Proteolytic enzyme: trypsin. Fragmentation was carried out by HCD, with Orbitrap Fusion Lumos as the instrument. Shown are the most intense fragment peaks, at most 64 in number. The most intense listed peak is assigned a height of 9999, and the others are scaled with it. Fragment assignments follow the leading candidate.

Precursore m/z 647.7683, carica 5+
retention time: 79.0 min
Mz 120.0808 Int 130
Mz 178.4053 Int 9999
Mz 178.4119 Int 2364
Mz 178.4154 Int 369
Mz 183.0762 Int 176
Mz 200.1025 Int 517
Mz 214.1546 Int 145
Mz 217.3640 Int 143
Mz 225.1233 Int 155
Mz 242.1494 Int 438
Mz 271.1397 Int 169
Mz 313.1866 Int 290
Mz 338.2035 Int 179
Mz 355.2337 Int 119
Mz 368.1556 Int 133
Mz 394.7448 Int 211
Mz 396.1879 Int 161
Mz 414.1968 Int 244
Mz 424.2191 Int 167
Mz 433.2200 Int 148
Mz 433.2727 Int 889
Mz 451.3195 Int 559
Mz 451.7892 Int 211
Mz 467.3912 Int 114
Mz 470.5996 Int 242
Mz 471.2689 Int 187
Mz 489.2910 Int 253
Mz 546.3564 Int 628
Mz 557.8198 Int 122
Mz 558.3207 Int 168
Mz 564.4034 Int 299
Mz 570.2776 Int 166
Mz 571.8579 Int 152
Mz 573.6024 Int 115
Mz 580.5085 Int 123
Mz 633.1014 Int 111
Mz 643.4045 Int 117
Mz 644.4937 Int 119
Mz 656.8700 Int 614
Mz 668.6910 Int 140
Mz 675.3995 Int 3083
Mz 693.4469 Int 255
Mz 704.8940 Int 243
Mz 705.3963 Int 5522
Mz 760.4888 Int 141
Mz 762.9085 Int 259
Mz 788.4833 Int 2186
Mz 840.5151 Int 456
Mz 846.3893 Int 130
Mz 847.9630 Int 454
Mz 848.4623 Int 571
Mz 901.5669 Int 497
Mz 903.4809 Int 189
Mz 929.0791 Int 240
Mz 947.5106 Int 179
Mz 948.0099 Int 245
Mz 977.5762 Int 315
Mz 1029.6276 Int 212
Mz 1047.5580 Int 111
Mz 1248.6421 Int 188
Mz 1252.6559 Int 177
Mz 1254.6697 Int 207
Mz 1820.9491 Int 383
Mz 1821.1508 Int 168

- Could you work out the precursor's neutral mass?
  The neutral mass is 3233.805 Da, from (m/z − 1.00728) × 5.

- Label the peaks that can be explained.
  {"451.3195": "y_1+", "564.4034": "y_2+", "693.4469": "y_3+", "840.5151": "y_4+", "977.5762": "y_5+", "489.2910": "y_5++", "557.8198": "y_6++", "656.8700": "y_8++", "705.3963": "y_9++", "470.5996": "y_9+++", "762.9085": "y_10++", "847.9630": "y_12++", "947.5106": "y_14++", "433.2727": "b_1+", "546.3564": "b_2+", "675.3995": "b_3+", "788.4833": "b_4+", "901.5669": "b_5+", "1029.6276": "b_6+", "903.4809": "y_13-NH3++", "760.4888": "a_4+", "200.1025": "internal AQ", "214.1546": "internal LQ-CO", "242.1494": "internal LQ", "271.1397": "internal AQA", "313.1866": "internal QLA", "355.2337": "internal ILQ", "414.1968": "internal QGLD", "433.2200": "internal PPTH", "570.2776": "internal PPTHH", "120.0808": "F immonium", "558.3207": "y_6++ 13C", "848.4623": "y_12++ 13C", "948.0099": "y_14++ 13C"}

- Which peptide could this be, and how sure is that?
  (tmtpro)-QLEILQLAQAQGLDPPTHHFELK(tmtpro) (prob. 99%)

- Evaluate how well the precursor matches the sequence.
  We calculate m/z 647.7684, so the error is -0.2 ppm.

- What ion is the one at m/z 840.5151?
  It is y_4+ at m/z 840.5151: the last 4 residues (FELK), charge 1+.

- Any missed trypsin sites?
  None were missed.

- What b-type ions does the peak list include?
  b1, b2, b3, b4, b5 and b6.